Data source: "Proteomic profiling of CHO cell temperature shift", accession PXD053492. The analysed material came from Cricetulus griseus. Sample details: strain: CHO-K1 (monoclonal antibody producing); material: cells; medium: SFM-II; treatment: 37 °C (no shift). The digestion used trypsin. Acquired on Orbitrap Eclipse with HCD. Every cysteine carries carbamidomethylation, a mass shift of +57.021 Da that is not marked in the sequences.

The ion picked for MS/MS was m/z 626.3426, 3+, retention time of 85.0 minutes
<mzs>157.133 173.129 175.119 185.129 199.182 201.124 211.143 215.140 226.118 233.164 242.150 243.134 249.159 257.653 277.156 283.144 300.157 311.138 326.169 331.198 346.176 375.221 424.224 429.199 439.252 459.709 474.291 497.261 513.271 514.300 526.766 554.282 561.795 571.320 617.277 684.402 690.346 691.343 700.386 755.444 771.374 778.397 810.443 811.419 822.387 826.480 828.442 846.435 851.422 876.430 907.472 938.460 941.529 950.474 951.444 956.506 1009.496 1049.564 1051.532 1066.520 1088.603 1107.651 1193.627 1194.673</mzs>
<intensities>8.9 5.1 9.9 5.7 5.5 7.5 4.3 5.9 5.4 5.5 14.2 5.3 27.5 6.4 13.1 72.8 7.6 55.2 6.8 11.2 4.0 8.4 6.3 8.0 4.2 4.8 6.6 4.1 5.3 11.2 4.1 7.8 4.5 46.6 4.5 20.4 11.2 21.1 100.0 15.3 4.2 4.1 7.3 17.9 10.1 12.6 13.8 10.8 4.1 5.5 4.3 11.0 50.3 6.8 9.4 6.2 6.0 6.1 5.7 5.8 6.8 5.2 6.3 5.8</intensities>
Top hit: YIYDKSPAIAALGPIER, 99%
Modified residues: none
Molecular formula: C87H137N21O25
Calculated mass: 1876.0094 Da
Mass error: -1.9 ppm
Matched intensity: 27%
Bond coverage: 10 of 16
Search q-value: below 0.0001
Observed mass: 1876.006 Da
Order not shown by the fragments: Y1-I2, Y3-K5, P7-A8, P14-E16
Explained peaks: 175.119 y(1), 242.150 int ALG, 249.159 a(2), 257.653 y(4)++, 277.156 b(2), 514.300 y(4), 561.795 b(10)++, 571.320 y(5), 684.402 y(6), 755.444 y(7), 826.480 y(8), 938.460 b(8), 1051.532 b(9), 1107.651 y(11), 1193.627 b(11), 1194.673 y(12)
Apparently also in the isolation window: ADIEMPFDPSK [z=2] - 300.157 b(3), 331.198 y(3), 429.199 b(4), 690.346 y(6)